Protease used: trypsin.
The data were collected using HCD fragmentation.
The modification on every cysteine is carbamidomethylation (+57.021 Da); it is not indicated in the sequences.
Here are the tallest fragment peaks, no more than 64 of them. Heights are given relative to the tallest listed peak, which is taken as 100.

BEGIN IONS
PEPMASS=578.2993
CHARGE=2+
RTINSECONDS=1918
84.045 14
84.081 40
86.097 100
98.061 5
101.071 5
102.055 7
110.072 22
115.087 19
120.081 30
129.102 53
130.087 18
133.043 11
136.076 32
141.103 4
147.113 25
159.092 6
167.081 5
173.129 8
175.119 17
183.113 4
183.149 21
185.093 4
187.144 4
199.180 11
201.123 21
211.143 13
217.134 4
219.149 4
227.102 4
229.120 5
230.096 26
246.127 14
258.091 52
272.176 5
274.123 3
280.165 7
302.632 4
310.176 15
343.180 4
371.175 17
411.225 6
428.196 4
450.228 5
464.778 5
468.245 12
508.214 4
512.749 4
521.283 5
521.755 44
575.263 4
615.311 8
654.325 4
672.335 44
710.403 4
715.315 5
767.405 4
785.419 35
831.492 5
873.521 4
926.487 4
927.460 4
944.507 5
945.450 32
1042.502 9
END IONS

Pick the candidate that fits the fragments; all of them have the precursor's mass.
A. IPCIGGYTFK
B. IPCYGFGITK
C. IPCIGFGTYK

C - IPCIGFGTYK.

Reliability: 0.99
Matched peaks: {"84.081": "K-NH3 immonium", "86.097": "L/I immonium", "120.081": "F immonium", "129.102": "y1-H2O", "130.087": "y1-NH3", "133.043": "C(cam) immonium", "136.076": "Y immonium", "147.113": "y1", "183.149": "a2", "211.143": "b2", "230.096": "internal-PC-CO", "246.127": "internal-CI-CO", "258.091": "internal-PC", "274.123": "internal-CI", "310.176": "y2", "343.180": "a3", "371.175": "b3", "411.225": "y3", "428.196": "internal-PCIG", "468.245": "y4", "512.749": "y9-H2O 2+", "521.755": "y9 2+", "575.263": "internal-PCIGF", "615.311": "y5", "654.325": "y6-H2O", "672.335": "y6", "767.405": "y7-H2O", "785.419": "y7", "945.450": "y8", "1042.502": "y9"}